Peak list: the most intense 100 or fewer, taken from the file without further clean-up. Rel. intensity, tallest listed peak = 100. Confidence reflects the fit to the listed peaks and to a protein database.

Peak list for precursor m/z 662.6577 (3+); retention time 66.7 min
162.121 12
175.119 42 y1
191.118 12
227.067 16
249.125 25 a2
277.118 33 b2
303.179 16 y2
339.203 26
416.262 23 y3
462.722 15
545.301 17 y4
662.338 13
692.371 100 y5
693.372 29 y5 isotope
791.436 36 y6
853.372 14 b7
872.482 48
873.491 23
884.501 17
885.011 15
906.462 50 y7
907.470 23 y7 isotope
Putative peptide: FEKEFDGVQDVFELQR
Confidence in the match: 0.99
Modifications: none
Molecular formula: C90H132N22O29
Intensity explained: 68%
Protein's organism: Aspergillus brasiliensis

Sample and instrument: Organism of origin: Aspergillus brasiliensis CBS 101740. Sample details: strain: CBS 101740; material: conidia; treatment: pulsed light; dose: 1.24 J/cm2. The proteins underwent trypsin digestion. The instrument used was Q Exactive HF.